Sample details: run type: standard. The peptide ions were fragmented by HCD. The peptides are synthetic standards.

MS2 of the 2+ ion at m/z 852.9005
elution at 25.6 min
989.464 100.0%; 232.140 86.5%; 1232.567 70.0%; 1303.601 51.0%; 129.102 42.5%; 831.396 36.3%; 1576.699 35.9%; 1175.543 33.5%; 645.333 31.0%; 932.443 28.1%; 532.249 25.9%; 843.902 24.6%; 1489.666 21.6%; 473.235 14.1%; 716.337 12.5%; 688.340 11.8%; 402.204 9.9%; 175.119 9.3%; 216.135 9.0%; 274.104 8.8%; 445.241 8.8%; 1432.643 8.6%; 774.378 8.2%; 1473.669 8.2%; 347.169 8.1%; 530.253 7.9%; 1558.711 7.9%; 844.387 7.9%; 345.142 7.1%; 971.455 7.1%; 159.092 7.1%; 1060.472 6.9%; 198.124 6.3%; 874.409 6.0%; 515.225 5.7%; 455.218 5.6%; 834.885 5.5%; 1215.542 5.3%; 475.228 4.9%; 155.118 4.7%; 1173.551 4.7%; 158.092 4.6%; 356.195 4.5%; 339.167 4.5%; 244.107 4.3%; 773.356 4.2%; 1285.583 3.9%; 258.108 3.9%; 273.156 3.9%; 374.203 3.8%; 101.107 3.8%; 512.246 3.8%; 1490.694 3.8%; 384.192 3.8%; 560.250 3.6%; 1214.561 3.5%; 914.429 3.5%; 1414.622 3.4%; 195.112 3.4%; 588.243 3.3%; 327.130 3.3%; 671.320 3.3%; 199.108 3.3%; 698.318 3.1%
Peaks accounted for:
| m/z | ion |
|---|---|
| 175.119 | y1 |
| 232.140 | y2 |
| 347.169 | y3 |
| 475.228 | y4 |
| 532.249 | y5 |
| 645.333 | y6 |
| 774.378 | y7 |
| 831.396 | y8 |
| 932.443 | y9 |
| 989.464 | y10 |
| 1175.543 | y11 |
| 1232.567 | y12 |
| 1303.601 | y13 |
| 1432.643 | y14 |
| 1489.666 | y15 |
| 1576.699 | y16 |
| 216.135 | b2 |
| 273.156 | b3 |
| 402.204 | b4 |
| 473.235 | b5 |
| 530.253 | b6 |
| 716.337 | b7 |
| 773.356 | b8 |
| 874.409 | b9 |
| 1060.472 | b11 |
| 1173.551 | b12 |
| 1473.669 | b15 |
| 158.092 | y1-17 |
| 515.225 | y5-17 |
| 914.429 | y9-18 |
| 971.455 | y10-18 |
| 1214.561 | y12-18 |
| 1215.542 | y12-17 |
| 1285.583 | y13-18 |
| 1414.622 | y14-18 |
| 198.124 | b2-18 |
| 199.108 | b2-17 |
| 384.192 | b4-18 |
| 512.246 | b6-18 |
| 698.318 | b7-18 |
| 101.107 | a1 |
| 374.203 | a4 |
| 445.241 | a5 |
| 688.340 | a7 |
| 843.902 | precursor-18^2 |
| 844.387 | precursor-17^2 |
| 244.107 | internal-GW |
| 258.108 | internal-GEA |
| 274.104 | internal-SGE |
| 345.142 | internal-SGEA |
| 159.092 | imm W |
ID: KSGEAGWGTGELGQDGR - 99%
Modifications: none
Monoisotopic mass: 1703.7863 Da
Precursor error: +0.1 ppm
Matched intensity: 89%
Residues whose order the peaks leave open: none